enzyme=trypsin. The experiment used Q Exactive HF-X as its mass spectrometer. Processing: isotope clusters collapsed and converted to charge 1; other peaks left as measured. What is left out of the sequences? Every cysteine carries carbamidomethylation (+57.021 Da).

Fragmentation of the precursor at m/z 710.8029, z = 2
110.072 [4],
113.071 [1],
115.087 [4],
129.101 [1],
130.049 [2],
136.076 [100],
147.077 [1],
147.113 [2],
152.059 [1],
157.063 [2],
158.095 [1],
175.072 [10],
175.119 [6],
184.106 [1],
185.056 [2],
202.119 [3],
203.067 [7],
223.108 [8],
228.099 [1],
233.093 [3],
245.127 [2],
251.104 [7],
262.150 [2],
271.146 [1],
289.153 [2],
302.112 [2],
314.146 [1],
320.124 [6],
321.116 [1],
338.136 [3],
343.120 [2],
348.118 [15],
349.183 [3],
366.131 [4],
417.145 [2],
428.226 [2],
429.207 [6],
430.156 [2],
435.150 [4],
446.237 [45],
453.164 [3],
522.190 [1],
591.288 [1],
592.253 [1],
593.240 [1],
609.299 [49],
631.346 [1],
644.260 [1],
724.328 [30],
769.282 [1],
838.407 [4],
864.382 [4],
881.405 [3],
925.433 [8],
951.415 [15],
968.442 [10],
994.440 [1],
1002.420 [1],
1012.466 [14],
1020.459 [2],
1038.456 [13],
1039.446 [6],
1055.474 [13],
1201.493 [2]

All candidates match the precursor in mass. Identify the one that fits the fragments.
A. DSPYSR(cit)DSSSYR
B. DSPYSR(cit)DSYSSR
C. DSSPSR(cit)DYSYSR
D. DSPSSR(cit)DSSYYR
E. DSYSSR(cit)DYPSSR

Answer: E (DSYSSR(cit)DYPSSR).

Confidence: strong
Labelled peaks:
imm(Y) 136.076
y1-NH3 158.095
a2 175.072
y1 175.119
b2-H2O 185.056
b2 203.067
SY-CO internal 223.108
SY-H2O internal 233.093
y2-NH3 245.127
SY internal 251.104
y2 262.150
a3 338.136
b3-H2O 348.118
y3 349.183
b3 366.131
y4-H2O 428.226
y4-NH3 429.207
b4-H2O 435.150
y4 446.237
b4 453.164
b5-H2O 522.190
y5-H2O 591.288
y5 609.299
y6 724.328
y7-NH3 864.382
y7 881.405
y8-NH3 951.415
y8 968.442
y9-NH3 1038.456
y9 1055.474